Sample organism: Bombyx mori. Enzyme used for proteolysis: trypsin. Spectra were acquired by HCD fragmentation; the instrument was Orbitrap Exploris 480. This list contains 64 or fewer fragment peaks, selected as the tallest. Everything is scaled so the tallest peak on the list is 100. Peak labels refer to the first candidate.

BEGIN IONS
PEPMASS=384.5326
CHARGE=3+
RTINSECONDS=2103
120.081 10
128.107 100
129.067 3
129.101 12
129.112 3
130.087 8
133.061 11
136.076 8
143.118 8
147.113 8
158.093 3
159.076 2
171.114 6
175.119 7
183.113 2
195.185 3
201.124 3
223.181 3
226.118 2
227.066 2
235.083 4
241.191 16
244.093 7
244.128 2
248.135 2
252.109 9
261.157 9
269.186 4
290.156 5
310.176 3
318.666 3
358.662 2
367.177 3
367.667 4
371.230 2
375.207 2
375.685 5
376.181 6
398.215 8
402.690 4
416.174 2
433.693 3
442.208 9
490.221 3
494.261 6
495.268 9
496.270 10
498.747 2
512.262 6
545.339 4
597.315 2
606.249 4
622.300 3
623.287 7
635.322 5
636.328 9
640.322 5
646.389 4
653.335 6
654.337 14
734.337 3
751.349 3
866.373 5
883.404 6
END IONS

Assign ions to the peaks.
[(147.113, "y1"), (261.157, "y2"), (398.215, "y3"), (883.404, "y7"), (442.208, "y7 2+"), (498.747, "y8 2+"), (269.186, "b2"), (129.101, "y1-H2O"), (130.087, "y1-NH3"), (244.128, "y2-NH3"), (623.287, "y5-NH3"), (751.349, "y6-NH3"), (376.181, "y6-NH3 2+"), (866.373, "y7-NH3"), (433.693, "y7-NH3 2+"), (494.261, "b4-H2O"), (128.107, "a1"), (241.191, "a2"), (244.093, "internal-DQ"), (252.109, "internal-NH"), (129.112, "a1 isotope")]

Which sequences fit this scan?
(ac)-LIDQQNHNK
Estimated confidence: very likely

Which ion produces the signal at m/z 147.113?
At m/z 147.113 the ion is y1, which denotes the last residue (K), charge 1+.

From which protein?
Low molecular mass lipoprotein PBMHP-6 (P09334), residues 122 to 130; it is shared, with other genes numbering 2.